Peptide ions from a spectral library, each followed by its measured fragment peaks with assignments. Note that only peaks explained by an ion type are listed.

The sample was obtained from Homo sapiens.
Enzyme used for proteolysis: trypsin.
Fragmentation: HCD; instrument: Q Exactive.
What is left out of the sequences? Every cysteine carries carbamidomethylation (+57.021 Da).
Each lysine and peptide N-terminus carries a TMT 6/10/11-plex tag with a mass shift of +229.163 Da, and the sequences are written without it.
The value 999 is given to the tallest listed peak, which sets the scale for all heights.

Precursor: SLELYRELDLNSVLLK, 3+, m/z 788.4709
136.076	156	imm. Y
230.170	903	whole tag
317.203	202	b1
376.276	828	y1
430.287	149	b2
489.360	657	y2
559.330	464	b3
602.445	667	y3
672.414	346	b4
674.870	999	b9²⁺
701.513	186	y4
782.798	162	parent-NH3³⁺
822.943	118	b12-H2O²⁺
831.950	354	b12²⁺
835.476	169	b5
881.485	206	b13²⁺
902.591	141	y6
938.024	206	b14²⁺
974.552	125	b6-NH3
1015.672	340	y7
1331.705	135	b9-NH3
1348.737	122	b9
Reliability: 0.99

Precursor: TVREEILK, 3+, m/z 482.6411
230.170	999	whole tag
293.697	103	b3²⁺
331.218	186	b1
349.706	98	b4-NH3²⁺
376.275	922	y1
422.739	307	b5²⁺
430.285	269	b2
489.359	948	y2
558.346	203	y7²⁺
569.360	279	b3-NH3
602.444	233	y3
698.404	341	b4-NH3
731.485	116	y4
827.446	457	b5-NH3
844.477	125	b5
860.526	90	y5
940.530	95	b6-NH3
Reliability: 0.99

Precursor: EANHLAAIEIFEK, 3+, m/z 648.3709
120.081	261	imm. F
157.133	48	LA-CO internal
185.128	42	LA internal
215.139	64	IE-CO internal
230.170	665	whole tag
243.133	56	IE internal
322.188	47	HLA internal
341.179	999	b4²⁺
359.212	80	b1
376.275	409	y1
397.721	375	b5²⁺
430.249	76	b2
433.240	677	b6²⁺
468.758	461	b7²⁺
505.318	239	y2
516.299	56	a3
525.299	43	b8²⁺
544.293	710	b3
652.386	325	y3
653.357	88	a4
681.351	437	b4
765.470	203	y4
865.475	60	b6
894.514	168	y5
1007.601	56	y6
Reliability: 0.99

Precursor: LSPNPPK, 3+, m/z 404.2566
212.103	38	PN internal
230.170	732	whole tag
237.167	208	y2²⁺
285.695	155	y3²⁺
315.260	151	a1
343.254	409	b1
376.276	550	y1
402.291	117	a2
412.275	147	b2-H2O
430.286	845	b2
473.328	999	y2
499.345	34	a3
527.338	103	b3
570.381	145	y3
613.386	158	a4
641.381	313	b4
Reliability: 0.99

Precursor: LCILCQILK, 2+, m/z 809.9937
230.170	999	whole tag
246.127	66	CI-CO internal
274.122	69	CI internal
315.260	222	a1
343.255	203	b1
376.276	701	y1
489.361	319	y2
503.287	449	b2
588.376	177	a3
602.444	200	y3
616.370	375	b3
729.456	292	b4
730.502	187	y4
889.485	100	b5
890.536	246	y5
989.554	61	a6
1003.622	243	y6
1017.543	300	b6
1130.631	193	b7
1243.707	179	b8
1276.734	193	y8
Reliability: 0.99

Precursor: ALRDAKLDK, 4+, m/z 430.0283
230.170	999	whole tag
301.208	107	b1
343.213	183	b4²⁺
376.276	763	y1
414.290	93	b2
447.946	225	b8³⁺
491.303	146	y2
516.844	138	y5²⁺
548.848	85	b6-NH3²⁺
574.358	81	y6²⁺
604.389	92	y3
668.392	141	b4-NH3
Reliability: 0.99